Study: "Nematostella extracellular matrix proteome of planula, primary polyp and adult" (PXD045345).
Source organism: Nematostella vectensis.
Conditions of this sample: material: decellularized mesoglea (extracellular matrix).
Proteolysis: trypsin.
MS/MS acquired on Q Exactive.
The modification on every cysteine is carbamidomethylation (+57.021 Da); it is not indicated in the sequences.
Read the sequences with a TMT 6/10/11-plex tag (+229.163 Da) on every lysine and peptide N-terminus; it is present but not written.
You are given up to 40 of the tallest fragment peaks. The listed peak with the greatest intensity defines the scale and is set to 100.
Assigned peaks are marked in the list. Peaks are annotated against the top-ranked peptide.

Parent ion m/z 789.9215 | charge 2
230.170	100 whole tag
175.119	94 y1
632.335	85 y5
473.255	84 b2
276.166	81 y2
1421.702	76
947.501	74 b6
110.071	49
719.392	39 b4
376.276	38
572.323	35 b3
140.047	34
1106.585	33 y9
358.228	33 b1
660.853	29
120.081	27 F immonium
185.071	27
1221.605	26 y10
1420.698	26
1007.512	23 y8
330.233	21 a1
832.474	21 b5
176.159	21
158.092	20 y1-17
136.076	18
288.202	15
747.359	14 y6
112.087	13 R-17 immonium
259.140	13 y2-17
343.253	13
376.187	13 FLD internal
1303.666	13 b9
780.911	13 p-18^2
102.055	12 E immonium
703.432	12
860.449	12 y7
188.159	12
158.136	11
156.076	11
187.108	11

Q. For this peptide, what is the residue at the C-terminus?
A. Arginine [R].

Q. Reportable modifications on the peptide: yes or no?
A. None to report.

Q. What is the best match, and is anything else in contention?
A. QDVFLDLNETR [0.99]